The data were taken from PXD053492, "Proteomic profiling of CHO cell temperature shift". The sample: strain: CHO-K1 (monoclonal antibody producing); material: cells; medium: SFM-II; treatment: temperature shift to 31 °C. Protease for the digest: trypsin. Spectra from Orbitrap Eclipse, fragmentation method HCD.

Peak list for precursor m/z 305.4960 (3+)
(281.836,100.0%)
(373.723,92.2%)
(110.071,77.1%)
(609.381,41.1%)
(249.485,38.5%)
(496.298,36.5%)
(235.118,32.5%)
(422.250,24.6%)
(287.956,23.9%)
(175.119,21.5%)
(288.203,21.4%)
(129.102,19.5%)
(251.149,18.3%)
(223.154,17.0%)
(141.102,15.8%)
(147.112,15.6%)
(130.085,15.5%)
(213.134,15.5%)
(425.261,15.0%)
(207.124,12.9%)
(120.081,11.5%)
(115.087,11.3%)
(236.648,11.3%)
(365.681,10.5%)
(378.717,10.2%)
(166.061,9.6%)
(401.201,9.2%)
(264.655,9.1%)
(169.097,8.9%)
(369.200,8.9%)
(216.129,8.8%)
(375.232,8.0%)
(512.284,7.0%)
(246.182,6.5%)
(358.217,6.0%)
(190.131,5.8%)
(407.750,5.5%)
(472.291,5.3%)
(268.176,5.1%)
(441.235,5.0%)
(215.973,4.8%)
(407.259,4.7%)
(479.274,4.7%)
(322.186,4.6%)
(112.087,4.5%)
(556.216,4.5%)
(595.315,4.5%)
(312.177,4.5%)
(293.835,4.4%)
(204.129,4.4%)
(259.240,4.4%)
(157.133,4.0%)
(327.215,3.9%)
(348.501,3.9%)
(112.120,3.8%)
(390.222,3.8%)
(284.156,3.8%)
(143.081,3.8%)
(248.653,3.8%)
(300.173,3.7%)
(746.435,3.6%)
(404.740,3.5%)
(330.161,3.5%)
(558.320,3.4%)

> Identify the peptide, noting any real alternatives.
IAAM[Oxidation]HEVK
Confidence in the match: 99%

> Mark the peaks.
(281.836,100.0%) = ?
(373.723,92.2%) = ?
(110.071,77.1%) = imm H
(609.381,41.1%) = ?
(249.485,38.5%) = ?
(496.298,36.5%) = ?
(235.118,32.5%) = ?
(422.250,24.6%) = ?
(287.956,23.9%) = ?
(175.119,21.5%) = ?
(288.203,21.4%) = ?
(129.102,19.5%) = y(1)-H2O
(251.149,18.3%) = ?
(223.154,17.0%) = ?
(141.102,15.8%) = ?
(147.112,15.6%) = y(1)
(130.085,15.5%) = y(1)-NH3
(213.134,15.5%) = ?
(425.261,15.0%) = ?
(207.124,12.9%) = ?
(120.081,11.5%) = ?
(115.087,11.3%) = ?
(236.648,11.3%) = ?
(365.681,10.5%) = y(6)++
(378.717,10.2%) = ?
(166.061,9.6%) = ?
(401.201,9.2%) = y(7)++
(264.655,9.1%) = ?
(169.097,8.9%) = ?
(369.200,8.9%) = y(7)-CH4SO++
(216.129,8.8%) = ?
(375.232,8.0%) = ?
(512.284,7.0%) = y(4)
(246.182,6.5%) = y(2)
(358.217,6.0%) = ?
(190.131,5.8%) = ?
(407.750,5.5%) = ?
(472.291,5.3%) = ?
(268.176,5.1%) = ?
(441.235,5.0%) = ?
(215.973,4.8%) = ?
(407.259,4.7%) = ?
(479.274,4.7%) = ?
(322.186,4.6%) = ?
(112.087,4.5%) = ?
(556.216,4.5%) = ?
(595.315,4.5%) = ?
(312.177,4.5%) = ?
(293.835,4.4%) = ?
(204.129,4.4%) = ?
(259.240,4.4%) = ?
(157.133,4.0%) = a(2)
(327.215,3.9%) = ?
(348.501,3.9%) = ?
(112.120,3.8%) = ?
(390.222,3.8%) = ?
(284.156,3.8%) = ?
(143.081,3.8%) = ?
(248.653,3.8%) = ?
(300.173,3.7%) = ?
(746.435,3.6%) = ?
(404.740,3.5%) = ?
(330.161,3.5%) = y(5)++
(558.320,3.4%) = ?

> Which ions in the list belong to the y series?
y1, y2, y4, y5, y6 and y7.